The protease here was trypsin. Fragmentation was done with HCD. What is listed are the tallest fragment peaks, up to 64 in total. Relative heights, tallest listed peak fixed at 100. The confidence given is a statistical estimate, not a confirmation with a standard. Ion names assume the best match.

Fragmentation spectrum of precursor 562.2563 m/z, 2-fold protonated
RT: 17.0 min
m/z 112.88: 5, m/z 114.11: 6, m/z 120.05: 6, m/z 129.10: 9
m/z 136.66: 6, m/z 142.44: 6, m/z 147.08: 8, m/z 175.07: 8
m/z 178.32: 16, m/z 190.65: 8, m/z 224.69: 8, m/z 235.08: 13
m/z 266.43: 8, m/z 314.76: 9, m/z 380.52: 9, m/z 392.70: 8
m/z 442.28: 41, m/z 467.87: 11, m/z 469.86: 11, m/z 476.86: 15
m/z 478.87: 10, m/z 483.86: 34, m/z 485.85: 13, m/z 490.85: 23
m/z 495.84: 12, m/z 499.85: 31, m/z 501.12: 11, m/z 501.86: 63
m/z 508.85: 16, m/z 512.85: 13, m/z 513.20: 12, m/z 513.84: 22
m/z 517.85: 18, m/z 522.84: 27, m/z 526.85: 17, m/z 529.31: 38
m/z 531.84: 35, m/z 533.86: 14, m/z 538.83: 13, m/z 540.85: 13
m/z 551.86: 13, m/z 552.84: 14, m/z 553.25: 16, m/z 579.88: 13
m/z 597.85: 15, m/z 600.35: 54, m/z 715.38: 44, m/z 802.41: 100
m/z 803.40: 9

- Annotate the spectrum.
  442.28 [y4+], 529.31 [y5+], 600.35 [y6+], 715.38 [y7+], 802.41 [y8+], 175.07 [b2+], 392.70 [y8-H2O++], 147.08 [a2+]

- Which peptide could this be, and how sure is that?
    SSM(ox)SDASPVAR 99%